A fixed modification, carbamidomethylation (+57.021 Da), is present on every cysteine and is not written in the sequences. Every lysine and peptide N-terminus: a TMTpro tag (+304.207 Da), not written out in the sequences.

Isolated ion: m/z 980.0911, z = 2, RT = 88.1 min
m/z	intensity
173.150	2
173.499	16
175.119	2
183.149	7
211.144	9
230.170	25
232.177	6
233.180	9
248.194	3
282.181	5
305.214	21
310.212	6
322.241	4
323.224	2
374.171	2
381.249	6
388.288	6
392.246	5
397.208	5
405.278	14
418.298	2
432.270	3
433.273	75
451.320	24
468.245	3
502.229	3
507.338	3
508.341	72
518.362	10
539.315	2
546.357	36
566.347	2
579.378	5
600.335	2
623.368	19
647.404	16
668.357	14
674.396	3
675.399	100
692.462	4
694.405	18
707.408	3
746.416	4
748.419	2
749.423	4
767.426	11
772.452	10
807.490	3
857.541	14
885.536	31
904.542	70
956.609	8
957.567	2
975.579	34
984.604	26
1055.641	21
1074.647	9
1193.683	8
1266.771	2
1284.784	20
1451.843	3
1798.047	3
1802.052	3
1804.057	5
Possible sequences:
- QLEPLVAPLADGK (prob. 99%)
Modified residues: only the fixed ones
Precursor mass error: -1.1 ppm
Share of listed intensity explained: 80%
Backbone bonds with an ion: 12 of 12
Residues the ladder does not order: none
Annotation:
173.150	2	none
173.499	16	none
175.119	2	none
183.149	7	internal PL-CO
211.144	9	internal PL
230.170	25	none
232.177	6	none
233.180	9	none
248.194	3	none
282.181	5	internal APL
305.214	21	whole tag
310.212	6	internal PLV
322.241	4	none
323.224	2	none
374.171	2	none
381.249	6	internal PLVA
388.288	6	none
392.246	5	none
397.208	5	internal PLAD
405.278	14	a1
418.298	2	none
432.270	3	none
433.273	75	b1
451.320	24	y1
468.245	3	none
502.229	3	none
507.338	3	none
508.341	72	y2
518.362	10	a2
539.315	2	none
546.357	36	b2
566.347	2	none
579.378	5	none
600.335	2	none
623.368	19	y3
647.404	16	a3
668.357	14	none
674.396	3	none
675.399	100	b3
692.462	4	none
694.405	18	y4
707.408	3	none
746.416	4	none
748.419	2	none
749.423	4	none
767.426	11	none
772.452	10	b4
807.490	3	y5
857.541	14	a5
885.536	31	b5
904.542	70	y6
956.609	8	a6
957.567	2	y7-H2O
975.579	34	y7
984.604	26	b6
1055.641	21	b7
1074.647	9	y8
1193.683	8	none
1266.771	2	y10-H2O
1284.784	20	y10
1451.843	3	b11
1798.047	3	none
1802.052	3	none
1804.057	5	none

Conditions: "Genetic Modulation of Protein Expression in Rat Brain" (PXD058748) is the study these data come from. The biological source of the sample is Rattus norvegicus. Sample conditions: material: whole brain. Digestion enzyme: trypsin. MS/MS on Orbitrap Fusion, fragmentation by HCD.